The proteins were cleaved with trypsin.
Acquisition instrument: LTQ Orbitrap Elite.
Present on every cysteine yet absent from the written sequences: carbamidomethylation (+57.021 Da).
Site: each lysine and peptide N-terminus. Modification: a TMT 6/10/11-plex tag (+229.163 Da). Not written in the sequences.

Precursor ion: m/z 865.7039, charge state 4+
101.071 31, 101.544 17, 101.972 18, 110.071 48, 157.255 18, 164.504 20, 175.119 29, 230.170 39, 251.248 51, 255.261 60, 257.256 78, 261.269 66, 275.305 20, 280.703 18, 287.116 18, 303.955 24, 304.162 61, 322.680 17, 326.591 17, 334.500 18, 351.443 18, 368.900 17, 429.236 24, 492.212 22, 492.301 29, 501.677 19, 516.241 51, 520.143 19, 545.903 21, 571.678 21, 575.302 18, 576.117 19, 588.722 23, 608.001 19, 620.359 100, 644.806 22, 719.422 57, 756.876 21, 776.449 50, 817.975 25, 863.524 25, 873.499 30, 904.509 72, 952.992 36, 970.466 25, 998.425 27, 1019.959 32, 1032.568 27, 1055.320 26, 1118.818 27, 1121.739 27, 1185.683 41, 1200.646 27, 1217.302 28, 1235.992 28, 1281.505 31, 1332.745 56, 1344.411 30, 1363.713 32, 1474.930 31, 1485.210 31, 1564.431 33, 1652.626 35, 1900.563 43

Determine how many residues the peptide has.
Number of residues: 26.

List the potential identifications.
YVQVGQQVETGHEESQVFQALKPDER
Reliability: confident

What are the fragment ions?
620.359 [b3], 904.509 [b6], 304.162 [y2], 719.422 [b4], 1332.745 [y9], 516.241 [y4], 776.449 [b5], 110.071 [immonium H], 1185.683 [y8], 230.170 [tag ion], 952.992 [y14++], 101.071 [immonium Q], 873.499 [y5], 175.119 [y1], 492.301 [b2], 1032.568 [b7]

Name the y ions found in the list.
y1, y2, y4, y5, y8, y9 and y14.

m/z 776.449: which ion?
The peak at m/z 776.449 belongs to b5, i.e. the first 5 residues (YVQVG), charge 1+.